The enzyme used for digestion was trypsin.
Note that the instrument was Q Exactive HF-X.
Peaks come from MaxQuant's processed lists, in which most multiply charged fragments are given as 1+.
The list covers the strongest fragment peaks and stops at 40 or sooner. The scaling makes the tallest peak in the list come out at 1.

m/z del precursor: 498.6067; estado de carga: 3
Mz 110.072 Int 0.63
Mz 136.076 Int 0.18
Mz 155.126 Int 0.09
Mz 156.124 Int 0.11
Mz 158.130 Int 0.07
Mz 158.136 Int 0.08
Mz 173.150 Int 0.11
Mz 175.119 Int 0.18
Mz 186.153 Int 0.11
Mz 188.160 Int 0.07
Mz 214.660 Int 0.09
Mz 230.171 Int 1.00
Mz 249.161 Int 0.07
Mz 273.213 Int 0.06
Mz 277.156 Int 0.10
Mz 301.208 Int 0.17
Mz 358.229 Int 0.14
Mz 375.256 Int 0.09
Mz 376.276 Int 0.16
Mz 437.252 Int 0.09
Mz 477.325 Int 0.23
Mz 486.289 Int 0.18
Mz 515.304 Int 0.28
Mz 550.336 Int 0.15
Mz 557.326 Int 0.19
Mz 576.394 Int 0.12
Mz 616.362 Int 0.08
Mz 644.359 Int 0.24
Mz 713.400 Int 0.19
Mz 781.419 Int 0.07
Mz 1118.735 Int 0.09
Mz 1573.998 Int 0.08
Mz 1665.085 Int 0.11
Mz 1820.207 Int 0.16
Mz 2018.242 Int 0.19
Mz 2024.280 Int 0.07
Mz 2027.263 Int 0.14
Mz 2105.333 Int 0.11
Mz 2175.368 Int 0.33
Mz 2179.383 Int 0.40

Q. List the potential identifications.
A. (+229.16)-QQASHYLYVR
How sure: 99%

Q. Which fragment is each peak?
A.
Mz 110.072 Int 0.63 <imm. H>
Mz 136.076 Int 0.18 <imm. Y>
Mz 155.126 Int 0.09 <unassigned>
Mz 156.124 Int 0.11 <unassigned>
Mz 158.130 Int 0.07 <unassigned>
Mz 158.136 Int 0.08 <unassigned>
Mz 173.150 Int 0.11 <unassigned>
Mz 175.119 Int 0.18 <y1>
Mz 186.153 Int 0.11 <unassigned>
Mz 188.160 Int 0.07 <unassigned>
Mz 214.660 Int 0.09 <unassigned>
Mz 230.171 Int 1.00 <tag ion>
Mz 249.161 Int 0.07 <unassigned>
Mz 273.213 Int 0.06 <unassigned>
Mz 277.156 Int 0.10 <unassigned>
Mz 301.208 Int 0.17 <unassigned>
Mz 358.229 Int 0.14 <b1>
Mz 375.256 Int 0.09 <unassigned>
Mz 376.276 Int 0.16 <unassigned>
Mz 437.252 Int 0.09 <y3>
Mz 477.325 Int 0.23 <unassigned>
Mz 486.289 Int 0.18 <b2>
Mz 515.304 Int 0.28 <unassigned>
Mz 550.336 Int 0.15 <y4>
Mz 557.326 Int 0.19 <b3>
Mz 576.394 Int 0.12 <unassigned>
Mz 616.362 Int 0.08 <a4>
Mz 644.359 Int 0.24 <b4>
Mz 713.400 Int 0.19 <y5>
Mz 781.419 Int 0.07 <b5>
Mz 1118.735 Int 0.09 <unassigned>
Mz 1573.998 Int 0.08 <unassigned>
Mz 1665.085 Int 0.11 <unassigned>
Mz 1820.207 Int 0.16 <unassigned>
Mz 2018.242 Int 0.19 <unassigned>
Mz 2024.280 Int 0.07 <unassigned>
Mz 2027.263 Int 0.14 <unassigned>
Mz 2105.333 Int 0.11 <unassigned>
Mz 2175.368 Int 0.33 <unassigned>
Mz 2179.383 Int 0.40 <unassigned>

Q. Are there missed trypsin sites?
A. Count: 0.

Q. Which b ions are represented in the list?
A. b1, b2, b3, b4 and b5.

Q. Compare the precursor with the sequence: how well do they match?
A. The calculated m/z is 498.6069, so the error is -0.5 ppm.